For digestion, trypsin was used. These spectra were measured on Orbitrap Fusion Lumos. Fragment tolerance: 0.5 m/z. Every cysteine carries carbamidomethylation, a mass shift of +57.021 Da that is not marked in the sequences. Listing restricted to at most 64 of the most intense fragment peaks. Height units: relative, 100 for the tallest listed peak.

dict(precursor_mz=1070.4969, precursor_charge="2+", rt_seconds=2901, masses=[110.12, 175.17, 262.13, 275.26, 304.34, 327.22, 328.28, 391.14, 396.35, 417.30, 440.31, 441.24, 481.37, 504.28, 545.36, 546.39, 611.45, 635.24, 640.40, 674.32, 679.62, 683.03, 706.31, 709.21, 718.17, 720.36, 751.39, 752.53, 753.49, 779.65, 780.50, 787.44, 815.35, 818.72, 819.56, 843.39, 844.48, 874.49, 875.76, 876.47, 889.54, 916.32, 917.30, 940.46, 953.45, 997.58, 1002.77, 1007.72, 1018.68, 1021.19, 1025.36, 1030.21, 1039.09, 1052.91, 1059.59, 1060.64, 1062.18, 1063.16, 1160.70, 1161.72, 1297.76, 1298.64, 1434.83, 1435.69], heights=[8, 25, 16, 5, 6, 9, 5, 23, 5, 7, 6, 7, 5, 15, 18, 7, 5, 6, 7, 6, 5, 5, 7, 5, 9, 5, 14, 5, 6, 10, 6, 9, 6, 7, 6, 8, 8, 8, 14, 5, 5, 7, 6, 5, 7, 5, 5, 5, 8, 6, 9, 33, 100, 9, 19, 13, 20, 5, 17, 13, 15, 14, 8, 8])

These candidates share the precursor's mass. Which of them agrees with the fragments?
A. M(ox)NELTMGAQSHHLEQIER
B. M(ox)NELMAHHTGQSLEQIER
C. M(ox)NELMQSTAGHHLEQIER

Candidate B. Matching b and y ions: 12 for A, 23 for B and 14 for C.

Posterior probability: 99%
Peak identities: 110.12 -> imm(H) | 175.17 -> y1 | 262.13 -> b2 | 304.34 -> y2 | 391.14 -> b3 | 417.30 -> y3 | 504.28 -> b4 | 545.36 -> y4 | 546.39 -> y4 isotope | 635.24 -> b5 | 640.40 -> y11-H2O++ | 674.32 -> y5 | 706.31 -> b6 | 718.17 -> y12++ | 753.49 -> y13++ | 787.44 -> y6 | 815.35 -> a7 | 843.39 -> b7 | 874.49 -> y7 | 875.76 -> y15++ | 1002.77 -> y8 | 1059.59 -> y9 | 1060.64 -> y9 isotope | 1160.70 -> y10 | 1161.72 -> y10 isotope | 1297.76 -> y11 | 1298.64 -> y11 isotope | 1434.83 -> y12 | 1435.69 -> y12 isotope